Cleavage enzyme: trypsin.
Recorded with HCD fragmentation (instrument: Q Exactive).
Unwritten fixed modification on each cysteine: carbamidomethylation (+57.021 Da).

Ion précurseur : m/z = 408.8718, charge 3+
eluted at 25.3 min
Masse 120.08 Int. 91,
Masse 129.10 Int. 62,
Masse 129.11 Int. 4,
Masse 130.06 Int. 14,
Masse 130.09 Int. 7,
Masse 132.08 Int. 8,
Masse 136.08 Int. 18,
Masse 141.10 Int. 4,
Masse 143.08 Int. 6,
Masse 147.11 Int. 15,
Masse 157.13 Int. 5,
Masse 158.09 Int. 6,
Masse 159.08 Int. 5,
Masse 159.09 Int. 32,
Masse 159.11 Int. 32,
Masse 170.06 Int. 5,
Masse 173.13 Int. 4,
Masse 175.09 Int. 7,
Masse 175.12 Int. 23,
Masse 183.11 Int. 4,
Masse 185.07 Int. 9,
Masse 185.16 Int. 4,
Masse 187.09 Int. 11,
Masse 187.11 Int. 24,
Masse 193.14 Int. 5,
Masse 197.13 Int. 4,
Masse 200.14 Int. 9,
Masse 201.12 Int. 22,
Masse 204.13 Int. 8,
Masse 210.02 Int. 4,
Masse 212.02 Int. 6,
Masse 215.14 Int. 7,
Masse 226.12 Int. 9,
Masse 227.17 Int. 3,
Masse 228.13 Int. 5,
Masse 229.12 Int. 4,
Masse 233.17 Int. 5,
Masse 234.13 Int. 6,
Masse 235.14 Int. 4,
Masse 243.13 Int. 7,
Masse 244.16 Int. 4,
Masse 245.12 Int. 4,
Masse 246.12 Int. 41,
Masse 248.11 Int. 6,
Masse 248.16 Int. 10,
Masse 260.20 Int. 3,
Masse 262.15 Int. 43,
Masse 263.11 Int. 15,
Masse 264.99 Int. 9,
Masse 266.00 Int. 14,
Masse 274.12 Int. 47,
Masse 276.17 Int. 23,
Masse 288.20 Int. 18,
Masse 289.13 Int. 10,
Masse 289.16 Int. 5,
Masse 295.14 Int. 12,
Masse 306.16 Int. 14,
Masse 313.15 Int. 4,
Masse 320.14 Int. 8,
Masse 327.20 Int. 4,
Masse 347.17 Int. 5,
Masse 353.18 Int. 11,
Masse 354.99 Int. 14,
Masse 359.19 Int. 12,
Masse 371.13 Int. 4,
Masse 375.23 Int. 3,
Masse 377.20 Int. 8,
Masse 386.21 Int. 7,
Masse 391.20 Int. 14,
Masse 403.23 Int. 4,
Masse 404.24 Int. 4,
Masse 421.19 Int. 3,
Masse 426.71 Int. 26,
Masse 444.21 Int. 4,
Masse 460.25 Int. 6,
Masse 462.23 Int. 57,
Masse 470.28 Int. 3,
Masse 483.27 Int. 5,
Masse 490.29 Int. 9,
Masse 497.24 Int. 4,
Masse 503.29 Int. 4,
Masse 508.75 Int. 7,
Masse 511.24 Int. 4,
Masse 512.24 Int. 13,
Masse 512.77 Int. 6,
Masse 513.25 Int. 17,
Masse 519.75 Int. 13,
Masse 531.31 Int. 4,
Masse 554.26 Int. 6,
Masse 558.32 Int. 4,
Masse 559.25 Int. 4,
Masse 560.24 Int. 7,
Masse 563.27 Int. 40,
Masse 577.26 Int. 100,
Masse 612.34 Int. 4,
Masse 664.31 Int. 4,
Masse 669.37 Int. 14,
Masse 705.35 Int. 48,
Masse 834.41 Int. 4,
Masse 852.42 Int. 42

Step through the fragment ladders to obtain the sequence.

With m/z 408.8718 and charge 3+, the precursor has a neutral mass of 1223.594 Da.

Stepping through the y ions from the C-terminus, beginning from water plus a proton (19.018):
y1 175.12: +156.10 = R
y2 262.15: +87.03 = S
y3 391.20: +129.05 = E
y4 462.23: +71.03 = A
y5 577.26: +115.03 = maybe D
y6 705.35: +128.09 = K
y7 852.42: +147.07 = F
Remainder from the last y ion to MH+: 372.18 = a stretch of undetermined residues

For the b series, read from the N-terminus and start from a proton (1.007):
b2 187.11: +186.10 = possibly S + V
b? 834.41: +647.30 = a stretch of undetermined residues
How far from the last b ion to MH+ minus water? 372.18 = a stretch of undetermined residues

Given the precursor mass, the b ion at 187.11 and the y ion at 852.42 break bonds that are 186.08 apart: W

Partial sequence: [186.10]WFK[115.03]AESR.

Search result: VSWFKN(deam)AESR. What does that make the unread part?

Gap 186.10 -> VS (186.100)
Gap 115.03 -> N(deam) (115.027)
Its calculated mass is 1223.593 Da, and the precursor gives 1223.594.

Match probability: 99%
Assigned peaks:
- 120.08: Imm-F
- 129.11: Imm-R
- 158.09: y1-NH3
- 159.09: Imm-W
- 159.11: a2
- 175.12: y1
- 187.11: b2
- 245.12: y2-NH3
- 246.12: int(SW-CO)
- 262.15: y2
- 274.12: int(SW)
- 276.17: int(FK)
- 289.13: y5 2+
- 353.18: y6 2+
- 391.20: y3
- 421.19: int(SWF)
- 426.71: y7 2+
- 444.21: int(KN(deam)AE)
- 462.23: y4
- 511.24: y8-NH3 2+
- 519.75: y8 2+
- 554.26: y9-H2O 2+
- 559.25: y5-H2O
- 563.27: y9 2+
- 577.26: y5
- 705.35: y6
- 834.41: b7
- 852.42: y7